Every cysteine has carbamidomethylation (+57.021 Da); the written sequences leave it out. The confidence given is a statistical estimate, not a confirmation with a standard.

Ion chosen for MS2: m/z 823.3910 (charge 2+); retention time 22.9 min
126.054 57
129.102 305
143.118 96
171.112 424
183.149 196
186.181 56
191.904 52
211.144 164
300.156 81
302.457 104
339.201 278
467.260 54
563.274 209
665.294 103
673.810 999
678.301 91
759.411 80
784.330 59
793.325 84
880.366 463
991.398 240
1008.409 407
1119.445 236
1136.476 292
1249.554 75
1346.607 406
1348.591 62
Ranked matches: {"VAEPLQQSDDSSNQK": 0.99}
Modifications: none
Chemical formula: C66H108N20O29
Calculated monoisotopic mass: 1644.7591 Da
Precursor mass error: +5.1 ppm
Matched intensity: 92%
Cleavages seen: 9 of 14
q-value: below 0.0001
Observed mass: 1644.767 Da
Explained peaks: y12(2+) (673.810), y8 (880.366), b2 (171.112), y9 (1008.409), y12 (1346.607), y1-H2O (129.102), y10 (1136.476), internal-PLQ (339.201), y9-NH3 (991.398), y10-NH3 (1119.445), y5 (563.274), internal-PL-CO (183.149), internal-PL (211.144), y12-NH3(2+) (665.294), a2 (143.118), y6 (678.301), y7 (793.325), b3 (300.156), y11 (1249.554), internal-PLQQ (467.260)

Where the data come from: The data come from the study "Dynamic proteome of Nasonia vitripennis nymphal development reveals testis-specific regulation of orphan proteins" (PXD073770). The analysed material came from Nasonia vitripennis. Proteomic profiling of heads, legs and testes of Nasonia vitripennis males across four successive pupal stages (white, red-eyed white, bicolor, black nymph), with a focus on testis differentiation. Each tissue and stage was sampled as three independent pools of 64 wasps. Protease: trypsin. Recorded on Q Exactive HF.